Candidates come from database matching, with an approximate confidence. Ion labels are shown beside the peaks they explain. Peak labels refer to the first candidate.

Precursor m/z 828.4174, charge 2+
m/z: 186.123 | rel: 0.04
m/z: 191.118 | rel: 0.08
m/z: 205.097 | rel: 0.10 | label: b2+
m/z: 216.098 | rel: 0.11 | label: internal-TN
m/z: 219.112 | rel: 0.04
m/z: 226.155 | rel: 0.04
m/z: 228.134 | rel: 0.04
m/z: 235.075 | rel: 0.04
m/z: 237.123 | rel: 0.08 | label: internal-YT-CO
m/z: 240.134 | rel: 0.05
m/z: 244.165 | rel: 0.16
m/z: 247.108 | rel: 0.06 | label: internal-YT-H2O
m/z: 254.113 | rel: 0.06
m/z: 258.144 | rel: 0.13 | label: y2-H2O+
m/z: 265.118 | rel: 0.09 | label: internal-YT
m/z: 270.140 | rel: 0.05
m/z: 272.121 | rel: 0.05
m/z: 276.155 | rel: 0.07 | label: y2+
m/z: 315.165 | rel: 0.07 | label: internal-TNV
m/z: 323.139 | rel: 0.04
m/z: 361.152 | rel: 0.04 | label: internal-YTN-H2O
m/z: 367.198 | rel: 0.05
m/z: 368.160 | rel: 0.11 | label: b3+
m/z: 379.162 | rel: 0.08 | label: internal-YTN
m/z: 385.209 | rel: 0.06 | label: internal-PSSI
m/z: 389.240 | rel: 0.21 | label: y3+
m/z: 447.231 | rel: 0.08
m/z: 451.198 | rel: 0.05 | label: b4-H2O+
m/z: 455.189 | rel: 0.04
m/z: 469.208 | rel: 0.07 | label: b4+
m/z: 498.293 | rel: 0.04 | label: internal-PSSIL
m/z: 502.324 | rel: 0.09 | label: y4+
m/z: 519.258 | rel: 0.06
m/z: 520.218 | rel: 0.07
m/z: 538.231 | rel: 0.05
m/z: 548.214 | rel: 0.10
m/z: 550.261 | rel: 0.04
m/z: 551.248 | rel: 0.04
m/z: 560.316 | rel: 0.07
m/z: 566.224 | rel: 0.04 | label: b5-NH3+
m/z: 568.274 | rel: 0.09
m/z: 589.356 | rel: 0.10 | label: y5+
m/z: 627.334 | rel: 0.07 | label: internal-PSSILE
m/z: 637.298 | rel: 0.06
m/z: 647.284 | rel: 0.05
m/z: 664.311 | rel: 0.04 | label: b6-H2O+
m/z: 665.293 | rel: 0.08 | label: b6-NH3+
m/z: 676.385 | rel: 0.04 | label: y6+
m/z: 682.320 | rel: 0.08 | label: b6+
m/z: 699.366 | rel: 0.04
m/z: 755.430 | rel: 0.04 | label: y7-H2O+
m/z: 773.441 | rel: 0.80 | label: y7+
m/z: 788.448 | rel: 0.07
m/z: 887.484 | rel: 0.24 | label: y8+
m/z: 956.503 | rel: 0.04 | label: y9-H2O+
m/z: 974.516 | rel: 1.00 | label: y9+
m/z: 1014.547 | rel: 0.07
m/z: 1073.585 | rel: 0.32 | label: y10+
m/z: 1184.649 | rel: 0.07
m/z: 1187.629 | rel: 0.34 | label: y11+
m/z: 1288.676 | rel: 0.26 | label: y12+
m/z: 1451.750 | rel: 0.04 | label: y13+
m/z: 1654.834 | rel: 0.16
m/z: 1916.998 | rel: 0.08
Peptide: GFYTNVSNPSSILEK
P(correct): 99%
Competing matches: none
Modifications: none | Calculated monoisotopic mass: 1654.8203 Da | Precursor mass error: -0.0 ppm | Matched intensity: 72% | Bond coverage: 12 of 14 | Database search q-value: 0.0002 | Protein's organism: Saccharomyces cerevisiae

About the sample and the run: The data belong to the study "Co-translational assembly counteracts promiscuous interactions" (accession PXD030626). In terms of species, the sample is from Saccharomyces cerevisiae. Recorded for this sample: material: affinity pull-down eluate. The proteins underwent trypsin digestion. Source instrument: Orbitrap Fusion Lumos. Fragment m/z values are singly charged equivalents where a charge could be assigned, and as recorded otherwise.